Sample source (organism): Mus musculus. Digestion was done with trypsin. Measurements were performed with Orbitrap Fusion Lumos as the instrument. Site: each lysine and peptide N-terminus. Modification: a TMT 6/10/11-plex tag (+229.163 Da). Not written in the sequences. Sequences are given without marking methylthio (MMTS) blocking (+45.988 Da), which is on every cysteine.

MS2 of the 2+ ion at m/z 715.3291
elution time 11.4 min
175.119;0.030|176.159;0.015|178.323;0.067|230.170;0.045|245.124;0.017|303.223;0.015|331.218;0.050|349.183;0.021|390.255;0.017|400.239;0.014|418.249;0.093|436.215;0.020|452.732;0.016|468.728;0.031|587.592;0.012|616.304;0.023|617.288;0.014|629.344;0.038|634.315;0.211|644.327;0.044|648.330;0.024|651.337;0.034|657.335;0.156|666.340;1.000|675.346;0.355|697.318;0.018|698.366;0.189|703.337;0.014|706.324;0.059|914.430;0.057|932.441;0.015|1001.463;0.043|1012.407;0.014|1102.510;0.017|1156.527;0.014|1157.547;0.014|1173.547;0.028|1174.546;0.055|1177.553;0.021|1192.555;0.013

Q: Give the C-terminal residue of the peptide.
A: Residue: arginine (R).

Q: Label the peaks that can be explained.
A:
| m/z | ion |
|---|---|
| 175.12 | y1 |
| 230.17 | intact tag |
| 245.12 | y2-NH3 |
| 303.22 | a1 |
| 331.22 | b1 |
| 349.18 | y3 |
| 390.26 | a2 |
| 400.24 | b2-H2O |
| 418.25 | b2 |
| 436.22 | y4 |
| 616.30 | y6-H2O |
| 617.29 | y6-NH3 |
| 629.34 | b4 |
| 634.32 | y6 |
| 666.34 | precursor-H3PO4(2+) |
| 698.37 | b5-H3PO4 |
| 703.34 | y7-H3PO4 |
| 706.32 | precursor-H2O(2+) |
| 914.43 | y9-H3PO4 |
| 1001.46 | y10-H3PO4 |
| 1012.41 | y9 |

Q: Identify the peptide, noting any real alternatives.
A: TSPNS(+79.97)PTSSSR
Estimated confidence: 99%

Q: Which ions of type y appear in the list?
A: y1, y3, y4, y6 and y9.